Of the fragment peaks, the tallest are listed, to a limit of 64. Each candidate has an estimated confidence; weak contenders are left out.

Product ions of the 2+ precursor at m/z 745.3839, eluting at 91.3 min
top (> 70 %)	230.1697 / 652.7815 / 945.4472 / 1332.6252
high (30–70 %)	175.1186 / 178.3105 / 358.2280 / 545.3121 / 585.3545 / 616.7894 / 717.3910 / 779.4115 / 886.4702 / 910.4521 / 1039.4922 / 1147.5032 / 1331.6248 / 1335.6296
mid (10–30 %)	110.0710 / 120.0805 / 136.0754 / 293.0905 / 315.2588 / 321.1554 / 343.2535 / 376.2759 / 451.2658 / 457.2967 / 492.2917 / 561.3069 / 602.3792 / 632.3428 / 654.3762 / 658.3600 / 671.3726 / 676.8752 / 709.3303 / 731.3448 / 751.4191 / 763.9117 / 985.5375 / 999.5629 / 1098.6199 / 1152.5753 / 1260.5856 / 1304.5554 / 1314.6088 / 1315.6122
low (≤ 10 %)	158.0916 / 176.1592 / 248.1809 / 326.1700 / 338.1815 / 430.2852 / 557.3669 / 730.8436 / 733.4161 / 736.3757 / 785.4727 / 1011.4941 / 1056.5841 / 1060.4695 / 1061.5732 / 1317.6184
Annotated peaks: F immonium at 120.08; Y immonium at 136.08; y(1)-NH3 at 158.09; y(1) at 175.12; intact tag at 230.17; a(1) at 315.26; y(2)-NH3 at 321.16; y(2) at 338.18; b(1) at 343.25; b(2) at 430.29; y(3) at 451.27; b(3) at 545.31; b(4) at 632.34; precursor-H2O 2+ at 736.38; a(5) at 751.42; b(5) at 779.41; b(6) at 910.45; y(7) at 945.45; a(7) at 1011.49; b(7) at 1039.49; y(8) at 1060.47; y(9) at 1147.50; b(8) at 1152.58
Rank 1: (+229.16)-LSDSFMELYR
Reliability: 0.99
Modifications: a TMT 6/10/11-plex tag on the N-terminus
Molecular formula: C64[13C]4H105N14[15N]O20S
Share of listed intensity explained: 43%
Cleavages seen: 9 of 9
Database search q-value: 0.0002
Probably co-isolated: (+229.16)-SIGGIQVDGLFR (2+), giving y(4) at 492.29; b(6) at 785.47; b(8) at 999.56; b(9) at 1056.58; y(10) at 1061.57

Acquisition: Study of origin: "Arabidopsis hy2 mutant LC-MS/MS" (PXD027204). The sample originates from Arabidopsis thaliana. Sample conditions: strain: Col-4; material: seedlings; genotype: wild type; medium: half-strength Murashige and Skoog, 1% sucrose, agar; fraction: 5. The digesting enzyme was trypsin. Tandem mass spectra were obtained on Orbitrap Fusion Lumos by means of HCD fragmentation.